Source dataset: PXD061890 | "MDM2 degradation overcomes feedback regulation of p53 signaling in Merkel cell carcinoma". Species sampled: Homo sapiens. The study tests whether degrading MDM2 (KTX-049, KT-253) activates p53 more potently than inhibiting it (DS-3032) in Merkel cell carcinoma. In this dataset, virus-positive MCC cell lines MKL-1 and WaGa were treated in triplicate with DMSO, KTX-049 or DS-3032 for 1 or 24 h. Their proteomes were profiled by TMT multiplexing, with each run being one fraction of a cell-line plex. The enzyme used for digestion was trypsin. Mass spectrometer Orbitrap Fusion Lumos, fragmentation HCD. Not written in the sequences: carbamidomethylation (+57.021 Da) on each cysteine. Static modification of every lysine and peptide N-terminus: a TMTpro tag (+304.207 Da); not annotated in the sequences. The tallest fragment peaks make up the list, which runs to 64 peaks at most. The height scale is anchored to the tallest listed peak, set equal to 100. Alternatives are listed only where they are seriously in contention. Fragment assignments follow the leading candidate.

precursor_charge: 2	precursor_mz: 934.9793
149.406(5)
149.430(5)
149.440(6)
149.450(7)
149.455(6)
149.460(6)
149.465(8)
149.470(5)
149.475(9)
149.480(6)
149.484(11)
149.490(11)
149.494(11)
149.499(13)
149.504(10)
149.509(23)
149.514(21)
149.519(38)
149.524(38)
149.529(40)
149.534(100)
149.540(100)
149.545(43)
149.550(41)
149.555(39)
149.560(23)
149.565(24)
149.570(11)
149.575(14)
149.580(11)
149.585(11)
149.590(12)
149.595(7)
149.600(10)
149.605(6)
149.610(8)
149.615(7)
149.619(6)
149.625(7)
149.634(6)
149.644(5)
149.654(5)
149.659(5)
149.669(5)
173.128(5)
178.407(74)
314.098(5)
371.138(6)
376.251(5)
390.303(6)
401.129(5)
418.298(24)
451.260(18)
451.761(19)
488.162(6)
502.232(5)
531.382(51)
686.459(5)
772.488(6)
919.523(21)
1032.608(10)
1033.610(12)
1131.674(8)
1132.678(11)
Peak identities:
* 418.298 = b1
* 531.382 = b2
* 772.488 = b5
* 919.523 = b6
* 1032.608 = b7
* 1131.674 = b8
* 390.303 = a1
* 1033.610 = b7 iso1
* 1132.678 = b8 iso1
Leading candidate: ILPGSM(ox)IVSSDDTVD, likely, 65%